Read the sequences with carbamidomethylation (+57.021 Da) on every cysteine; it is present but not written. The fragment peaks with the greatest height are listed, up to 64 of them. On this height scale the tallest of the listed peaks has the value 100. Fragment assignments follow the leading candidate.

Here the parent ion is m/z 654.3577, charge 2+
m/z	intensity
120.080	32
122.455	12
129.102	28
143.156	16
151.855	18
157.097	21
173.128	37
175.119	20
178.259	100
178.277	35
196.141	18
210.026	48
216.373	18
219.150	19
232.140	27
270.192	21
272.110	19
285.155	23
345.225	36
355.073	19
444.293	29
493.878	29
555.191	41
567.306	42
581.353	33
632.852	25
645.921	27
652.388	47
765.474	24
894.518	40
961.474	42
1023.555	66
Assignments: a1 (129.102) | b1 (157.097) | y1 (175.119) | y2 (232.140) | b2 (285.155) | y3 (345.225) | y4 (444.293) | b10^2 (567.306) | y5 (581.353) | y6 (652.388) | y7 (765.474) | y8 (894.518) | y9 (1023.555)
Assignment: [+43.0058]-IQEEIAHVIGR
Conf.: 0.85
Modified residues: carbamylation on the N-terminus
Chemical formula: C56H94N18O18
Mass error: +1.1 ppm
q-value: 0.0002
Protein match: Cytochrome P450 2C70 (Cyp2c70, Q91W64)
Position in protein: 322-332
Residues whose order the peaks leave open: none

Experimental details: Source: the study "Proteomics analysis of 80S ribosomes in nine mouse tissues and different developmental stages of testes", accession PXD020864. Source species: Mus musculus. Sample details: material: liver; time: adult; extract: 80S ribosome (monosome) proteins. Protein cleavage by trypsin. Instrument: Orbitrap Fusion Lumos (fragmentation by HCD).